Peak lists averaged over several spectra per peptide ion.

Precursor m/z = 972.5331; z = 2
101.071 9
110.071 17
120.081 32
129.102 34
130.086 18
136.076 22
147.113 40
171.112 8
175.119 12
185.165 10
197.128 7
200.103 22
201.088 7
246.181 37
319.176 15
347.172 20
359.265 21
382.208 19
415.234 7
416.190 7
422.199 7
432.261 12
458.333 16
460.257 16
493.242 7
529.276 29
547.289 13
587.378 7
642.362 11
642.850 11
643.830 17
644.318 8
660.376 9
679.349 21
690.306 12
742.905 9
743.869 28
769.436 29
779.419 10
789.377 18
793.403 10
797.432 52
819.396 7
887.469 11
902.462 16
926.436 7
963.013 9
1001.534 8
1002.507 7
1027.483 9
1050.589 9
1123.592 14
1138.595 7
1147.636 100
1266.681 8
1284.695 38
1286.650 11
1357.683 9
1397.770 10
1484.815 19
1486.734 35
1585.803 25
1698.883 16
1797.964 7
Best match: GAAFLSLHPTQYAEVLVK
Estimated probability: 99%
Other contenders: none close
Molecular formula: C91H142N22O25; Calculated mass: 1943.0516 Da; Taxon: Escherichia coli; Stretches of unproven order: G1-A3, T10-Q11
Fragment ions: [(1147.636, "y10"), (797.432, "b8"), (147.113, "y1"), (1284.695, "y11"), (246.181, "y2"), (1486.734, "b14"), (129.102, "y1-H2O"), (120.081, "immonium F"), (529.276, "b6-H2O"), (769.436, "a8"), (743.869, "b14++"), (1585.803, "b15"), (200.103, "b3"), (136.076, "immonium Y"), (359.265, "y3"), (679.349, "b13++"), (347.172, "b4"), (1484.815, "y13"), (130.086, "y1-NH3"), (110.071, "immonium H"), (643.830, "b12++"), (458.333, "y4"), (1698.883, "b16"), (460.257, "b5"), (319.176, "a4"), (1123.592, "b11"), (547.289, "b6"), (690.306, "int. PTQYAE"), (432.261, "a5"), (642.362, "b7-H2O"), (1286.650, "b12"), (642.850, "y11++"), (793.403, "b15++"), (1397.770, "y12"), (779.419, "b8-H2O"), (742.905, "y13++"), (1357.683, "b13"), (660.376, "b7"), (101.071, "a2"), (1050.589, "y9"), (1266.681, "y11-H2O"), (587.378, "y5"), (201.088, "int. AE"), (1797.964, "b17")]

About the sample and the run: Taxon: Escherichia coli. The peptide ions were fragmented by HCD.